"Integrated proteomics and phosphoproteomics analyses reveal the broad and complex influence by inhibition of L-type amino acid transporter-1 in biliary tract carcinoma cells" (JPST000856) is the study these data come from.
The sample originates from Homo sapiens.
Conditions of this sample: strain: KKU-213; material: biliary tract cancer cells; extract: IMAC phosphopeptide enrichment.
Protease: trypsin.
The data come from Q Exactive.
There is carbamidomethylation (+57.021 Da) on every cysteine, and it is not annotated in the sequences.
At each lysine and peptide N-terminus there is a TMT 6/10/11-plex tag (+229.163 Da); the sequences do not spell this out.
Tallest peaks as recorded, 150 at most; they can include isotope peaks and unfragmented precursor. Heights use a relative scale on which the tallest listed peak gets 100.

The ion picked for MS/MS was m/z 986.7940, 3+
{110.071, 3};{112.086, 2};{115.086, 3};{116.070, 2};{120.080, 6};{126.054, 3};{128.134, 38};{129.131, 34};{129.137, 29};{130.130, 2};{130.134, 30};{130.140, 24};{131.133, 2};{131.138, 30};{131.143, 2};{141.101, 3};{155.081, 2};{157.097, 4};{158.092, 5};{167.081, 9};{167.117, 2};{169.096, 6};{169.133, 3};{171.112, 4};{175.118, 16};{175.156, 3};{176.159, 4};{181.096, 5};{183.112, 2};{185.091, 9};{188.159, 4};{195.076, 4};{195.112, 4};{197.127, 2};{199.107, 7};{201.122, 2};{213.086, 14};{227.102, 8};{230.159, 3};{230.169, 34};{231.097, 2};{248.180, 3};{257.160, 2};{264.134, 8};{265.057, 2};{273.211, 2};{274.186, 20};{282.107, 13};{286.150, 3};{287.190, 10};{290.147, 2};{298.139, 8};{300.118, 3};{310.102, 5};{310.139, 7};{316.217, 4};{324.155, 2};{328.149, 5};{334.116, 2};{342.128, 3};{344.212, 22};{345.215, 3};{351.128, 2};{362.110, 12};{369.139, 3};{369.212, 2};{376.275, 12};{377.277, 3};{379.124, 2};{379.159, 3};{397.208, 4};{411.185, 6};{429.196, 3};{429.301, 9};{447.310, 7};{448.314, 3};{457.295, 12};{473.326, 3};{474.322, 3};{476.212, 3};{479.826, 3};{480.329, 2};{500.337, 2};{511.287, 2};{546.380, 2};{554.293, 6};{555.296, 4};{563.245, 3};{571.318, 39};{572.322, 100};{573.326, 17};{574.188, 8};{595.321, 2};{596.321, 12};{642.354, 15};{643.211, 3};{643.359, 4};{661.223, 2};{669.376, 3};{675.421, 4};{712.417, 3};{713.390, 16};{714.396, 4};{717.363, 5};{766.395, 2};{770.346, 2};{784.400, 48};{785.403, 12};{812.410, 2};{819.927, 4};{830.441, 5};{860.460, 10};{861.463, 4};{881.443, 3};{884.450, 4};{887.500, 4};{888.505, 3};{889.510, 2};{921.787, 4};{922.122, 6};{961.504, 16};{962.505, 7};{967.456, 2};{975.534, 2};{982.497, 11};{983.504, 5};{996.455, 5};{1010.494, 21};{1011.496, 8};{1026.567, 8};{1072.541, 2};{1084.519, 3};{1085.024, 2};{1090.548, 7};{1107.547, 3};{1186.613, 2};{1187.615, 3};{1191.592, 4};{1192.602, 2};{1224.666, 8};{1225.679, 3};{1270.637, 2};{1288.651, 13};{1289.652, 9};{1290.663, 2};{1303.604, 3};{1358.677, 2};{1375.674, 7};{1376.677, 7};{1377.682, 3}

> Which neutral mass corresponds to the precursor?
With 1.00728 as the proton mass, (m/z − 1.00728) × 3 = 2957.360 Da.

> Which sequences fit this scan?
  NLDPDPEPPS[+79.9663]PDSPTETFAAPAEVR: high, 85%
  NLDPDPEPPSPDS[+79.9663]PTETFAAPAEVR: very low, 10%

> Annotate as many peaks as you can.
y1 (175.12) | y2 (274.19) | y5 (571.32) | y6 (642.35) | y7 (713.39) | y8 (860.46) | y9 (961.50) | y10 (1090.55) | y11 (1191.59) | y12 (1288.65) | y13 (1375.67) | b1 (344.21) | b2 (457.30) | b3 (572.32) | b4 (669.38) | b5 (784.40) | b7 (1010.49) | b8 (1107.55) | y1-NH3 (158.09) | y2-NH3 (257.16) | y5-NH3 (554.29) | y10-H2O (1072.54) | y12-H2O (1270.64) | b5-H2O (766.40) | a1 (316.22) | a2 (429.30) | a7 (982.50) | int. AP-CO (141.10) | int. SP-CO (157.10) | int. SP-H2O (167.08) | int. PP-CO (167.12) | int. AP (169.10) | int. PT-CO (171.11) | int. PT-H2O (181.10) | int. SP (185.09) | int. PP (195.11) | int. PT (199.11) | int. DP (213.09) | int. PE (227.10) | int. TE (231.10) | int. PS[+79.9663] (265.06) | int. PDS-H2O (282.11) | int. FAA (290.15) | int. PAE (298.14) | int. PDS (300.12) | int. PDP (310.14) | int. PEP (324.16) | int. PTE (328.15) | int. DPE (342.13) | int. PPS[+79.9663] (362.11) | int. PAEV (397.21) | int. PTET (429.20) | int. PPS[+79.9663]PD (574.19) | int. PPS[+79.9663]PDS (661.22) | imm(R-NH3) (112.09) | imm(F) (120.08) | tag ion (230.17) | reporter (128.13) | reporter (129.13) | reporter (129.14) | reporter (130.13) | reporter (130.13) | reporter (130.14) | reporter (131.13) | reporter (131.14) | reporter (131.14) | b1+i (345.22) | y5-NH3+i (555.30) | b3+i (573.33) | y6+i (643.36) | y7+i (714.40) | b5+i (785.40) | y8+i (861.46) | y9+i (962.51) | a7+i (983.50) | b7+i (1011.50) | y11+i (1192.60) | y12+i (1289.65) | y12+2i (1290.66) | y13+i (1376.68) | y13+2i (1377.68)

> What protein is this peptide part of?
Spindlin interactor and repressor of chromatin-binding protein (SPINDOC, Q9BUA3), residues 239 to 263.